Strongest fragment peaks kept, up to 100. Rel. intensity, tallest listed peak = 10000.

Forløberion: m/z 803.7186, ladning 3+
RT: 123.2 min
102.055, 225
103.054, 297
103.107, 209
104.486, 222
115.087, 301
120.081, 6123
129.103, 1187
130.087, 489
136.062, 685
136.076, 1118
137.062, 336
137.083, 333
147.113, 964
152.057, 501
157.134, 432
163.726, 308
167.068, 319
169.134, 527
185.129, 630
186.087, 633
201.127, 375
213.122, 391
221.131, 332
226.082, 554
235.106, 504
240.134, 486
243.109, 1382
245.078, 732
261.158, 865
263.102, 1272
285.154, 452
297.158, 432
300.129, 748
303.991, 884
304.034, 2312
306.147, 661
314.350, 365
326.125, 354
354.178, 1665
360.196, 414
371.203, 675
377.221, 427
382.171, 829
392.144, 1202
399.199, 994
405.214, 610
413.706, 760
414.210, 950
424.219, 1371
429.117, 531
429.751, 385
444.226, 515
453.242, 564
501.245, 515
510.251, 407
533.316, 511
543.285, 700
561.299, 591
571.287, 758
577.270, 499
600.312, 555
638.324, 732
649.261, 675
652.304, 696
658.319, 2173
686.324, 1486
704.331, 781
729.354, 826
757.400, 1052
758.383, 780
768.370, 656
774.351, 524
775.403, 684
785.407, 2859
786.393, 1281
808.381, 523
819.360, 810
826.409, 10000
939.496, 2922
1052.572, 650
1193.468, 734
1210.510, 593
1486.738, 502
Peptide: NQYNEGIFDEFIIPASFGGYK
Probability: 99%
Modified residues: none; Elemental formula: C113H157N25O34; Calculated monoisotopic mass: 2408.1325 Da; Error: +0.6 ppm; Backbone bonds with an ion: 12 of 20; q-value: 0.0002; Neutral mass: 2408.134 Da
Annotated peaks: Imm-E = 102.06; Imm-F = 120.08; y1-H2O = 129.10; y1-NH3 = 130.09; Imm-Y = 136.08; y1 = 147.11; b2-NH3 = 226.08; SF internal = 235.11; b2 = 243.11; DE internal = 245.08; IF internal = 261.16; FD internal = 263.10; ASF internal = 306.15; FDE internal = 392.14; y8++ = 413.71; y4 = 424.22; y5 = 571.29; b5 = 649.26; y6 = 658.32; y7 = 729.35; b7 = 819.36; y8 = 826.41; y9 = 939.50; y10 = 1052.57; b10-NH3 = 1193.47; b10 = 1210.51

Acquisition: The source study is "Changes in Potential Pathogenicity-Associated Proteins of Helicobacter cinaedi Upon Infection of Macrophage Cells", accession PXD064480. The sample is from Helicobacter cinaedi CCUG 18818 = ATCC BAA-847. Proteome of Helicobacter cinaedi strain BAA-847 was profiled under standard culture conditions and after 24 h infection of M1-type macrophages derived from donor blood, to find proteins linked to pathogenicity and foam cell formation. Recorded for this sample: strain: ATCC BAA-847. Digestion: trypsin. Instrument of acquisition: Q Exactive HF.